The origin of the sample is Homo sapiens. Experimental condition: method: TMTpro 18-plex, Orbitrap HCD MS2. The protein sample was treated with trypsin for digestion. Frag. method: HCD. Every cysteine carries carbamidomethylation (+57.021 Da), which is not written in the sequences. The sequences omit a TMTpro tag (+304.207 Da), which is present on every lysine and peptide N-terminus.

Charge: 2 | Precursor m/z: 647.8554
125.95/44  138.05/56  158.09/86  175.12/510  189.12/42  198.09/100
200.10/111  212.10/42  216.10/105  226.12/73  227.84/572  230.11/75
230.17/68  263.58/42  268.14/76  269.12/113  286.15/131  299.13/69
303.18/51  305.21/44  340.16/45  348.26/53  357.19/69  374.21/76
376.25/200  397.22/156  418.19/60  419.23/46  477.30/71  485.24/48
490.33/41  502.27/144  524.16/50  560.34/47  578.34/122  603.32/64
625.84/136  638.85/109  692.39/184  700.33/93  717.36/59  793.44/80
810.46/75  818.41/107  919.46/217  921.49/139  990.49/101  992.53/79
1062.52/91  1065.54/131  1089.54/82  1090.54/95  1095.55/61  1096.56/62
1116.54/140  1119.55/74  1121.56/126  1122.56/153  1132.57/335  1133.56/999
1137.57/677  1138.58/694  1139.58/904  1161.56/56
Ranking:
- ATTNTQAQR, probability 99%
PTMs: only the fixed ones
Molecular formula: C46[13C]7H92N16[15N]2O19
Calculated monoisotopic mass: 1293.6962 Da
Precursor mass error: +0.1 ppm
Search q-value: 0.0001
Organism: Homo sapiens
Measured neutral mass: 1293.696 Da
Fragment assignments: y1-NH3 = 158.09; y1 = 175.12; y2-NH3 = 286.15; y2 = 303.18; intact tag = 305.21; a1 = 348.26; y3-NH3 = 357.19; y3 = 374.21; b1 = 376.25; int TTNT = 418.19; b2 = 477.30; y4-NH3 = 485.24; y4 = 502.27; b3-H2O = 560.34; b3 = 578.34; y5 = 603.32; parent-H2O++ = 638.85; b4 = 692.39; y6-NH3 = 700.33; y6 = 717.36; b5 = 793.44; y7 = 818.41; y8 = 919.46; b6 = 921.49; b7 = 992.53